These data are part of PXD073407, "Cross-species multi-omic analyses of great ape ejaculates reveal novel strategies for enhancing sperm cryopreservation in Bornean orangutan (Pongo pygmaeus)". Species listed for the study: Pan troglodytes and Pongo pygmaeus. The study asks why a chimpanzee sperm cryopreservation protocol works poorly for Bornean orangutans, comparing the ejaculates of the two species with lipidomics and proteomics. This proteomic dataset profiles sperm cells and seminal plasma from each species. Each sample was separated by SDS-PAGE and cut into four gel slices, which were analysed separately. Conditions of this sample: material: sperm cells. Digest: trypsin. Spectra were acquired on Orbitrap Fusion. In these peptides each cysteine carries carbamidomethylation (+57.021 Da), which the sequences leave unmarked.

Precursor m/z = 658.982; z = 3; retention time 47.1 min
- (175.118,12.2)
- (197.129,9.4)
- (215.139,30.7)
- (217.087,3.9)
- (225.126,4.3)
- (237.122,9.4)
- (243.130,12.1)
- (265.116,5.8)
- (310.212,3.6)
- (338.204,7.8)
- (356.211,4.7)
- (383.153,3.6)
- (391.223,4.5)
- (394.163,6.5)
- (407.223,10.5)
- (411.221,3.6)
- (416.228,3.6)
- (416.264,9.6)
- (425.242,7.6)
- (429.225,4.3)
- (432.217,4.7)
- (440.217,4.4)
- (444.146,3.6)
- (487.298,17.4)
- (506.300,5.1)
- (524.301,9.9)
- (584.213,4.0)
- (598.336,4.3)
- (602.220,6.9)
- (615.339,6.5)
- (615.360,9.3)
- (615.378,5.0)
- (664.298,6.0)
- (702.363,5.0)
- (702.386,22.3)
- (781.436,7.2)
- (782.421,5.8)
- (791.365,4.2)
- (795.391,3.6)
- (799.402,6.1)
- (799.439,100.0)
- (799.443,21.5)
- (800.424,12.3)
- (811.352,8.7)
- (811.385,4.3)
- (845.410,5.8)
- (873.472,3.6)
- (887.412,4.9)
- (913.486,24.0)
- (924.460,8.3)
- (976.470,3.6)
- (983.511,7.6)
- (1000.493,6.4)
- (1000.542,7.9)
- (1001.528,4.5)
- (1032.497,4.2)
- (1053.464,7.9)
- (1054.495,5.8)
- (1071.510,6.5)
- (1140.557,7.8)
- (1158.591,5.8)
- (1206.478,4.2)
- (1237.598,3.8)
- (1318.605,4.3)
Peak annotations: 175.118 y1 +R | 416.264 y3 +QL | 487.298 y4 +A | 615.360 y5 +Q | 702.386 y6 +S | 799.443 y7 +P | 913.486 y8 +N | 1158.591 y11 +SAS | 1318.605 y12 +C | 243.130 b2 +EI | 598.336 y5-17 | 781.436 y7-18 | 782.421 y7-17 | 391.223 y7-18^2 | 1140.557 y11-18 | 225.126 b2-18 | 338.204 b3-18 | 425.242 b4-18 | 524.301 b5-18 | 215.139 a2
Best match: EILSVDCSASNPSQAQLR
Confidence in the match: very strong, 99%
Could also be: nothing close
PTMs: only the fixed ones | Calculated monoisotopic mass: 1973.9477 Da | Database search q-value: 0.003 | Protein match: Clusterin (CLU, A0A6D2WXD2) | Taxon: Pan troglodytes | Measured neutral mass: 1973.924 Da | Order taken from the database: E1-I2, L3-D6, S8-S10, Q16-L17